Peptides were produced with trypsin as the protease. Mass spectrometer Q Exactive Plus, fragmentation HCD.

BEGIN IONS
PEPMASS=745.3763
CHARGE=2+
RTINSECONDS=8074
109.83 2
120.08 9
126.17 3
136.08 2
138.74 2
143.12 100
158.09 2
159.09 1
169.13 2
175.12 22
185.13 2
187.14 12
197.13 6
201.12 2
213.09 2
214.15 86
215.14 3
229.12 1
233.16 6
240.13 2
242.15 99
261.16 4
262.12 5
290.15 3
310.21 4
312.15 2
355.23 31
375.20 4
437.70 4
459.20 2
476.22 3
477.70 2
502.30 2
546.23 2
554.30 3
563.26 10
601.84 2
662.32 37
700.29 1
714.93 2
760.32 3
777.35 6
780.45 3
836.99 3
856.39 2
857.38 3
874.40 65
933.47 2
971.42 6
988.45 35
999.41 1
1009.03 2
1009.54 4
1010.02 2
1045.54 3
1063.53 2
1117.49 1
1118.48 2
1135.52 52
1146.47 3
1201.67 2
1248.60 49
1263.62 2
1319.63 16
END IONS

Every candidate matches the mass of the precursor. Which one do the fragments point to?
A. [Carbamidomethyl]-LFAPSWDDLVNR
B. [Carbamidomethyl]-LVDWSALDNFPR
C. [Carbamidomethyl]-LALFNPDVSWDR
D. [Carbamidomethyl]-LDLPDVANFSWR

C: [Carbamidomethyl]-LALFNPDVSWDR. A count of matched b and y ions gives 3 for A, 2 for B, 15 for C and 2 for D.

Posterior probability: 0.90
Explained peaks:
a1: 143.12
b2: 242.15
a2: 214.15
y7: 874.40
y9: 1135.52
y10: 1248.60
y5: 662.32
y8: 988.45
b3: 355.23
y1: 175.12
y11: 1319.63
y4: 563.26
imm. F: 120.08
int(LF-CO): 233.16
y6: 777.35
y8-NH3: 971.42
int(FN): 262.12
int(LF): 261.16
int(LFN): 375.20
y7++: 437.70
y7-NH3: 857.38
y2: 290.15
y6-NH3: 760.32
y3: 476.22
b4: 502.30
y7-H2O: 856.39
int(AL): 185.13
int(PD): 213.09
int(PDV): 312.15
y1-NH3: 158.09
y4-NH3: 546.23
y3-NH3: 459.20
int(PDVSWD): 700.29
imm. W: 159.09